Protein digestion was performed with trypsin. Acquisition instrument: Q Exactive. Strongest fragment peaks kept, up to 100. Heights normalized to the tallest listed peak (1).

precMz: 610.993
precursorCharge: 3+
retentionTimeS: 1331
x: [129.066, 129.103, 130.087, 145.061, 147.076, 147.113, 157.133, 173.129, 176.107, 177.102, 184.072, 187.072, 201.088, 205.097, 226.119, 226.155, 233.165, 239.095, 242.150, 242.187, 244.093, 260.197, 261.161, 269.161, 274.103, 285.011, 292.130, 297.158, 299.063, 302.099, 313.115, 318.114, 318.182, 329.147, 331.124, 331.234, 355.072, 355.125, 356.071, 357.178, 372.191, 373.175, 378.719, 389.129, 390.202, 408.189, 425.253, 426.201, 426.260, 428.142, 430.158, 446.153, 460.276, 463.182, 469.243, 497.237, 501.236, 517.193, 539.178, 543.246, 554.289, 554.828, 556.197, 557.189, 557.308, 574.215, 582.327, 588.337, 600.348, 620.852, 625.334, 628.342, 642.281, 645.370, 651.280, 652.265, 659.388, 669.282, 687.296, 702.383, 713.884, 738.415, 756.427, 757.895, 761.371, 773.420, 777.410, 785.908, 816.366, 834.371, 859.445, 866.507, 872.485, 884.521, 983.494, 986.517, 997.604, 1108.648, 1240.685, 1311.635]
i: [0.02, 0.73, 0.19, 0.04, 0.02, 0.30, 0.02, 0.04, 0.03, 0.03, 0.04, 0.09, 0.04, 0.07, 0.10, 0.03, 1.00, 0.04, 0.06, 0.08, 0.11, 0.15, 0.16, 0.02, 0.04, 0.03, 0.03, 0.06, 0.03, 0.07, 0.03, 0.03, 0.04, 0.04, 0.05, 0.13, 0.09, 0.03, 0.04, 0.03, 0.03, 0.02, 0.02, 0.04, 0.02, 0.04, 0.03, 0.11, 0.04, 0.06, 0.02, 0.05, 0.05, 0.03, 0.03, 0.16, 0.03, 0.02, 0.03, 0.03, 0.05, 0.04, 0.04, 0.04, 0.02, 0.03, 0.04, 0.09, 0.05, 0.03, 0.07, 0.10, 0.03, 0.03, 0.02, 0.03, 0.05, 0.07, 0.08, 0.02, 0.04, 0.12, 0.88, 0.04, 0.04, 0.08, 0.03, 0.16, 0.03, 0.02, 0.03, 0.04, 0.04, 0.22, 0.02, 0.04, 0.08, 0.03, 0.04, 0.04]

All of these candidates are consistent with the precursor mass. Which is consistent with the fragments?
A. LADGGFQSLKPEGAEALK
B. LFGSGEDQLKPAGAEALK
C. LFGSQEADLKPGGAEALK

Chosen: B (LFGSGEDQLKPAGAEALK).

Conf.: confident
Fragment assignments:
mz,ion
147.113,y1
260.197,y2
331.234,y3
460.276,y4
588.337,y6
756.427,y8
378.719,y8++
884.521,y9
997.604,y10
1240.685,y12
620.852,y12++
713.884,y14++
785.908,y16++
859.445,y17++
261.161,b2
318.182,b3
834.371,b8
129.103,y1-H2O
130.087,y1-NH3
242.187,y2-H2O
738.415,y8-H2O
866.507,y9-H2O
1108.648,y11-NH3
554.828,y11-NH3++
233.165,a2
129.066,int(AG)
145.061,int(GS)
177.102,int(FG-CO)
187.072,int(GE)
201.088,int(AE)
205.097,int(FG)
226.119,int(PAG)
226.155,int(KP)
242.150,int(QL)
244.093,int(DQ)
274.103,int(SGE)
292.130,int(FGS)
297.158,int(PAGA)
302.099,int(GED)
329.147,int(AGAE)
331.124,int(GSGE)
357.178,int(DQL)
389.129,int(SGED)
426.201,int(PAGAE)
430.158,int(GEDQ)
497.237,int(PAGAEA)